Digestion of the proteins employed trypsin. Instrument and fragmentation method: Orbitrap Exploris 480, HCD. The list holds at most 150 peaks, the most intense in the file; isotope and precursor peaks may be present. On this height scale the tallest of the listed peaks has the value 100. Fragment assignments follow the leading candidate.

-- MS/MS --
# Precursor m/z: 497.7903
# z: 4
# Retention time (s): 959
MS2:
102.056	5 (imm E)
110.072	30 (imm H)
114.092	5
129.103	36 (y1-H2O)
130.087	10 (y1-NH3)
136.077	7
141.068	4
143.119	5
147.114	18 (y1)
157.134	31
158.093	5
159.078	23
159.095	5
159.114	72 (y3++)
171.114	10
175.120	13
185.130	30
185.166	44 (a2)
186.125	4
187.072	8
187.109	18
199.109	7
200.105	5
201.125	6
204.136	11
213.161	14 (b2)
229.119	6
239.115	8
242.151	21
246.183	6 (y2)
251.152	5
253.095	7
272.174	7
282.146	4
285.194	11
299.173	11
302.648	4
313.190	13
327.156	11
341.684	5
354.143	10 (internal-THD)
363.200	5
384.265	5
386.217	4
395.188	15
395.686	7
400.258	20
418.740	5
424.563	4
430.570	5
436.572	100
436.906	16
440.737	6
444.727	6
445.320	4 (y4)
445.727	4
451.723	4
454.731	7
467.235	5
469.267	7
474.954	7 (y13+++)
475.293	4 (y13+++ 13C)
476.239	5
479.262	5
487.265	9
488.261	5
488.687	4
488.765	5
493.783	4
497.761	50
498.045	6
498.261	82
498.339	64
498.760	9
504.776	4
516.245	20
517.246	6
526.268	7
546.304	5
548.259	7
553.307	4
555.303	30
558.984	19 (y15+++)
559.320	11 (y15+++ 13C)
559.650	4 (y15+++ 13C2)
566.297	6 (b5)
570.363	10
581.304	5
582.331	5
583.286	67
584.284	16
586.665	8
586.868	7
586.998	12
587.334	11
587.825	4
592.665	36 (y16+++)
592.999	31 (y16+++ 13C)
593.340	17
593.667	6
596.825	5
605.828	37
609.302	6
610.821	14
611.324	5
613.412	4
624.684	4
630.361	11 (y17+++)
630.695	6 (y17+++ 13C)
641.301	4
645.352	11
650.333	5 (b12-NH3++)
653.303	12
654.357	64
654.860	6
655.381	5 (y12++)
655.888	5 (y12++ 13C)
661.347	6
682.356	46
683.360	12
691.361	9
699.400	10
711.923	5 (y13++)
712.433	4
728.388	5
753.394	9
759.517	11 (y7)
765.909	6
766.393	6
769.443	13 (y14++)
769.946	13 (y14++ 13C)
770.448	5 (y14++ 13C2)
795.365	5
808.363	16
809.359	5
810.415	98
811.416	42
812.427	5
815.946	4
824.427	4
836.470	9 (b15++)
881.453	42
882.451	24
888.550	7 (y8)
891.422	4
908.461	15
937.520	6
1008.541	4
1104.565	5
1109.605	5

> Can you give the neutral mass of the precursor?
From (m/z − 1.00728) × 4 we get 1987.132 Da.

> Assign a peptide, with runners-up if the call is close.
1) VITHDIHANVESVKKAVK, 99%
Further peaks fit a co-eluting peptide: SVPTTATHEGLPVGK (3+), giving b2 187.109, y2 204.136, y4 400.258, y6 570.363, y9 937.520, y11 1109.605